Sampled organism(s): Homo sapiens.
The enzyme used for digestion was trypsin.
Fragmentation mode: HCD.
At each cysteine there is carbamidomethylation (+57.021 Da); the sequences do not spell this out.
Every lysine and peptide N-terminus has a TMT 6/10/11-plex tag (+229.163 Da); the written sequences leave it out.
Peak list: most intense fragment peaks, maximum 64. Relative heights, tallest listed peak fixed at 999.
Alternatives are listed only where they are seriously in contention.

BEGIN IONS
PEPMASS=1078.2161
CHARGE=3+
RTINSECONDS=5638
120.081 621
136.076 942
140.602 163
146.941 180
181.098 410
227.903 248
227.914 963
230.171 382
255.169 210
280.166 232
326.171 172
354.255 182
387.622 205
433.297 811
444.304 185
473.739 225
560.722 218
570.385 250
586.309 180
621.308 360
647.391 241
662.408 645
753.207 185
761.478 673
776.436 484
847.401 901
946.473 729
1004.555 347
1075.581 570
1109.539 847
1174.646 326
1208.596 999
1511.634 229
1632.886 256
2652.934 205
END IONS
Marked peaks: 433.297 = y_2 | 647.391 = y_4 | 776.436 = y_5 | 1004.555 = y_7 | 1075.581 = y_8 | 1174.646 = y_9 | 621.308 = b_3 | 847.401 = b_5 | 946.473 = b_6 | 1109.539 = b_7 | 1208.596 = b_8 | 326.171 = PEV internal | 120.081 = Imm-F | 136.076 = Imm-Y | 230.171 = whole tag
Call: DEFPEVYVPTVFENYVADIEVDGK (prob. 0.90)
PTMs: only the fixed ones
Chemical formula: C144[13C]8H224N28[15N]2O47
Matched intensity: 59%
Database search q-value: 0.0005
Protein match: Rho-related GTP-binding protein RhoB (RHOB, P62745)
Measured neutral mass: 3231.626 Da
Order not fixed by the main ion series: D1-F3, P4-E5, P9-Y15, D18-I19, V21-D22, G23-K24